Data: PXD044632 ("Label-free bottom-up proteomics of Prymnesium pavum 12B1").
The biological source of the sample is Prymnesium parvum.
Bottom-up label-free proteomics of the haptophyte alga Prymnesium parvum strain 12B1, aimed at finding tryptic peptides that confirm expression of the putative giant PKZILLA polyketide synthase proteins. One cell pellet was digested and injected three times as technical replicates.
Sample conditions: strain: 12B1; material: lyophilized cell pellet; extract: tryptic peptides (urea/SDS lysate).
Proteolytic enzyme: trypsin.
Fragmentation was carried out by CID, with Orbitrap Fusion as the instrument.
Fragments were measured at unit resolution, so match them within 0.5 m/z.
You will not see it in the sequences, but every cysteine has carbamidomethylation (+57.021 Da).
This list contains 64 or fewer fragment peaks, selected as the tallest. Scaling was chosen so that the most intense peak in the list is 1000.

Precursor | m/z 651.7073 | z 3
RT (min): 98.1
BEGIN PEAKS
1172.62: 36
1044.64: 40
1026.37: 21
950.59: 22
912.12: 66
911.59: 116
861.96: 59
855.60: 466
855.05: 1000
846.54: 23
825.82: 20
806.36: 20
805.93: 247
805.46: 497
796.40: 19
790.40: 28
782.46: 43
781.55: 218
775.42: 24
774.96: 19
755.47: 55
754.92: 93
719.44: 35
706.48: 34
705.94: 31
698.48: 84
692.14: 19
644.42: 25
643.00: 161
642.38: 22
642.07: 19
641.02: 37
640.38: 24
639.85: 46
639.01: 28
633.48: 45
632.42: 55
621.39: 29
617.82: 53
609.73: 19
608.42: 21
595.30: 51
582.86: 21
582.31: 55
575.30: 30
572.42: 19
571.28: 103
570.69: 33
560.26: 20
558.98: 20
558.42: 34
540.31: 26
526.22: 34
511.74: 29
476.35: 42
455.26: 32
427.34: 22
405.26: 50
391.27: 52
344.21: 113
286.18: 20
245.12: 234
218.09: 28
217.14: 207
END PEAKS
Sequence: MLVTLDEELKPLPVTVR - confident, 99%
Modified residues: none
Chemical formula: C88H153N21O26S
Backbone bonds with an ion: 8 of 16
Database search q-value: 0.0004
Species: Prymnesium parvum
Precursor neutral mass: 1952.100 Da
Stretches of unproven order: D6-L9, P11-L12, P13-R17
Assignments: 217.14 a2+; 245.12 b2+; 344.21 b3+; 455.26 y8++; 540.31 b5-H2O+; 558.42 b5+; 571.28 y5+; 572.42 y5+ isotope; 698.48 y12++; 754.92 y13++; 781.55 y7+; 782.46 y7+ isotope; 805.46 y14++; 855.05 y15++; 911.59 y16++; 1044.64 b9+; 1172.62 b10+